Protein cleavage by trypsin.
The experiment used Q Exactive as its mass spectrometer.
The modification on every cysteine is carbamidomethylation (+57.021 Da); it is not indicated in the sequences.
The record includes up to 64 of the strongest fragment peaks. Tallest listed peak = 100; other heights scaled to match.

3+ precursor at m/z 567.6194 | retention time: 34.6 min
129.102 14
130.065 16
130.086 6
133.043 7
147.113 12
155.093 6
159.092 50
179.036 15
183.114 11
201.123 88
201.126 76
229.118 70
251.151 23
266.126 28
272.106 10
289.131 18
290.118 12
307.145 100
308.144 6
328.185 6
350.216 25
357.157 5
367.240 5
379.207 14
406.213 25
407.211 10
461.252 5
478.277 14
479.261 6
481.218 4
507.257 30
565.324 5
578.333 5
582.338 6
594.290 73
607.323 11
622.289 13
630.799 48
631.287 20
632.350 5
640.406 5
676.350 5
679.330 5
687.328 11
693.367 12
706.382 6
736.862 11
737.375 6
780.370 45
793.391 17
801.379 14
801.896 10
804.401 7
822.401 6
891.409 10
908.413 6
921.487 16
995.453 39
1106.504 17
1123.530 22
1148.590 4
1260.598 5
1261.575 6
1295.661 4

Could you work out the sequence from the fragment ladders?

The 3+ precursor at m/z 567.6194 corresponds to a neutral mass of 1699.836 Da.

For the y series, read from the C-terminus and start from water plus a proton (19.018):
y1 147.113: +128.095 = K
y2 307.145: +160.032 = C(+57.02)
y3 406.213: +99.068 = V
y4 507.257: +101.044 = T
y5 594.290: +87.033 = S
y6 780.370: +186.080 = W
y7 908.413: +128.043 = Q
y8 995.453: +87.040 = S
y9 1123.530: +128.077 = Q
y10 1260.598: +137.068 = H
From the last y ion to the whole peptide (MH+): 440.25 = an unassigned stretch

The b ions, taken from the N-terminus, build up from a proton (1.007):
b2 229.118: +228.111 = a gap that may be D + L/I, or E + V, or M + P (this step gives no order)
b3 328.185: +99.067 = V
b5 578.333: +250.148 = a gap that may be H + L/I (this step gives no order)
b6 706.382: +128.049 = Q
b8 921.487: +215.105 = a gap that may be N + T, or Q + S (this step gives no order)
b? 1295.661: +374.174 = an unassigned stretch
From the last b ion up to MH+ less water: 387.17 = an unassigned stretch

Given the precursor mass, the b ion at 328.185 and the y ion at 1260.598 break bonds that are 113.07 apart: L/I

So far the sequence reads <gap 228.111>VLHQSQWSTVCK, with masses in place of the unread parts. L stands for leucine or isoleucine, which have the same mass.

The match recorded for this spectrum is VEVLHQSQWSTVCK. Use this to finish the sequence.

228.111: VE, 228.111 by calculation
The whole peptide comes to 1699.835 Da, against 1699.836 measured.

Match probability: 0.99
Assigned peaks: y1-H2O (129.10), y1-NH3 (130.09), C(cam) immonium (133.04), y1 (147.11), W immonium (159.09), a2 (201.12), b2 (229.12), internal LH (251.15), internal HQ (266.13), y5-NH3^2 (289.13), y2-NH3 (290.12), y2 (307.15), b3 (328.19), internal VLH (350.22), internal LHQ (379.21), y3 (406.21), b8^2 (461.25), internal VLHQ (478.28), internal EVLH (479.26), internal HQSQ (481.22), y4 (507.26), b5 (578.33), y5 (594.29), y10-NH3^2 (622.29), y10^2 (630.80), y11^2 (687.33), b6 (706.38), y12^2 (736.86), y6 (780.37), y13^2 (801.38), y7-NH3 (891.41), y7 (908.41), b8 (921.49), y8 (995.45), y9-NH3 (1106.50), y9 (1123.53), y10 (1260.60), b11 (1295.66)